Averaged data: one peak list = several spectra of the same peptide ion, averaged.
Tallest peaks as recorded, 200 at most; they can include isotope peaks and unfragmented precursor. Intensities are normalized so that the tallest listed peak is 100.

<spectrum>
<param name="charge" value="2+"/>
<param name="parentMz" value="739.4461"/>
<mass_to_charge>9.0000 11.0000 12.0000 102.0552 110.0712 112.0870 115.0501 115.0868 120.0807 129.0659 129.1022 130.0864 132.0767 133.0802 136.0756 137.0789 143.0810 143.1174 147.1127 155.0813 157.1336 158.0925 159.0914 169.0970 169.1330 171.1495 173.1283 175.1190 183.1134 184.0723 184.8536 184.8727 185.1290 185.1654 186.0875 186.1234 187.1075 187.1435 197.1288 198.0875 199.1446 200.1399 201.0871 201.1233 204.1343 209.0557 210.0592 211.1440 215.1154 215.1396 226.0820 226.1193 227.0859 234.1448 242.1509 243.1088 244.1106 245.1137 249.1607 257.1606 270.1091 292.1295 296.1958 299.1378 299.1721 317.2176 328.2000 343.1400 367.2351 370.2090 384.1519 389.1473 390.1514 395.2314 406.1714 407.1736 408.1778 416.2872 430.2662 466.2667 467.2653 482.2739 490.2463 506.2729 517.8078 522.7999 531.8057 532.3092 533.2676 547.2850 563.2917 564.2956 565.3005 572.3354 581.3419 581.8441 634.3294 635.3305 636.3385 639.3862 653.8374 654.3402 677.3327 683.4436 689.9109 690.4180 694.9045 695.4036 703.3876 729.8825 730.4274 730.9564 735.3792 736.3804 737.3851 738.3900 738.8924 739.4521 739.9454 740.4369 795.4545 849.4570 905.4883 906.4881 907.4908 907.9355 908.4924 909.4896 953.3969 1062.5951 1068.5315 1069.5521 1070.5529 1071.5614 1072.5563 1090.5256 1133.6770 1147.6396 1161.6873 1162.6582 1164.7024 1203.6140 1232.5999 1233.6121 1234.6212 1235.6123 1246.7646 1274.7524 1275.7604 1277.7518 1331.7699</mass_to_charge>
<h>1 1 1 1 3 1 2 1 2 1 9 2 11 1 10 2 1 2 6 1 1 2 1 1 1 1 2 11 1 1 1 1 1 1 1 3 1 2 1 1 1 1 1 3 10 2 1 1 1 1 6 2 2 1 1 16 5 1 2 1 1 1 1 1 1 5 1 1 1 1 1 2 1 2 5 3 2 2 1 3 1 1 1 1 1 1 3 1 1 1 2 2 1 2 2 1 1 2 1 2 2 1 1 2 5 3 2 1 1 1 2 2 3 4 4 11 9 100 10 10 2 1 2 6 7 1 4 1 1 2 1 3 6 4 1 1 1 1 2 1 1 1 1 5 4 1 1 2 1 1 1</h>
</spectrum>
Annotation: 147.1127 [y1]; 204.1343 [y2]; 317.2176 [y3]; 416.2872 [y4]; 683.4436 [y7]; 1277.7518 [y12]; 639.3862 [y12²⁺]; 689.9109 [y13²⁺]; 201.1233 [b2]; 795.4545 [b7]; 1062.5951 [b10]; 531.8057 [b10²⁺]; 1161.6873 [b11]; 581.3419 [b11²⁺]; 1274.7524 [b12]; 1331.7699 [b13]; 129.1022 [y1-H2O]; 130.0864 [y1-NH3]; 186.1234 [y2-H2O]; 187.1075 [y2-NH3]; 183.1134 [b2-H2O]; 296.1958 [b3-H2O]; 522.7999 [b10-H2O²⁺]; 572.3354 [b11-H2O²⁺]; 173.1283 [a2]; 1133.6770 [a11]; 1246.7646 [a12]; 739.4521 [parent²⁺]; 367.2351 [PGIV internal]; 110.0712 [imm(H)]; 112.0870 [imm(R-NH3)]; 532.3092 [b10²⁺ iso1]; 581.8441 [b11²⁺ iso1]; 690.4180 [y13²⁺ iso1]; 739.9454 [parent²⁺ iso1]; 740.4369 [parent²⁺ iso2]; 1275.7604 [b12 iso1]
Top hit: VTIH(+15.99)TARPGIVIGK
Match confidence: 0.99
PTMs: oxidation on H4
Monoisotopic mass: 1476.8776 Da
Share of listed intensity explained: 45%
Bond coverage: 7 of 13
Protein: Small ribosomal subunit protein uS3 (rpsC, P0A7V3)

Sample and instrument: Source organism: Escherichia coli. The data were collected using HCD fragmentation.